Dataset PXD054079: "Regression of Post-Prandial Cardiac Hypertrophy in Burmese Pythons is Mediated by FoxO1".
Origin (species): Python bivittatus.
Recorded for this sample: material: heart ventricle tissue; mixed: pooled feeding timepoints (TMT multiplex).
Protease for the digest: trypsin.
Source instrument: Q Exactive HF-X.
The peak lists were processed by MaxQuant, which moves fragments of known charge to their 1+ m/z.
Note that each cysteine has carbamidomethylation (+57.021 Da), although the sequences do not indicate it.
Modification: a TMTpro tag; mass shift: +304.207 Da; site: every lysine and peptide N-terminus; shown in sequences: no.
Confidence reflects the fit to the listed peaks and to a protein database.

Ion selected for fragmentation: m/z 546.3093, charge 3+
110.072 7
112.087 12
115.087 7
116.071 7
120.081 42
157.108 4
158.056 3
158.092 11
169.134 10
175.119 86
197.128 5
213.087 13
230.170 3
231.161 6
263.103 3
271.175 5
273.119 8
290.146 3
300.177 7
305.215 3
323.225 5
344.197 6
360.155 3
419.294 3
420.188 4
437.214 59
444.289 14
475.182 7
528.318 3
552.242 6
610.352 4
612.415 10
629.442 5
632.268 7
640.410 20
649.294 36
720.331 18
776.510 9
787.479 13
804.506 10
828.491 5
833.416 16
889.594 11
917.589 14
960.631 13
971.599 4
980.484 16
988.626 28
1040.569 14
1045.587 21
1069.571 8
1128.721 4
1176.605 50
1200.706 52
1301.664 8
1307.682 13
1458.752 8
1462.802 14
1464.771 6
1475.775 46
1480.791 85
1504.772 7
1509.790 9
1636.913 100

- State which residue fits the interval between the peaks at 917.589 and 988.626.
  Measured gap 71.037 versus residue mass 71.037: a match to alanine (A).

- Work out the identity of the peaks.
  112.087,imm. R-NH3
120.081,imm. F
157.108,y1-H2O
158.092,y1-NH3
169.134,internal PV-CO
175.119,y1
197.128,internal PV
213.087,internal PD
231.161,b1++
263.103,internal DF
271.175,b2-NH3++
273.119,y2-NH3
290.146,y2
305.215,whole tag
344.197,internal PVF
360.155,internal PDF
420.188,y3-NH3
437.214,y3
475.182,internal PDFD
528.318,internal PVFLA
552.242,y4
629.442,a3
632.268,y5-NH3
640.410,b3-NH3
649.294,y5
720.331,y6
776.510,a4
787.479,b4-NH3
804.506,b4
833.416,y7
889.594,a5
917.589,b5
960.631,a6
971.599,b6-NH3
980.484,y8
988.626,b6
1176.605,y10
1200.706,b8
1462.802,b10
1636.913,p

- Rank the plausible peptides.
  RPVFLAPDFDR [0.99]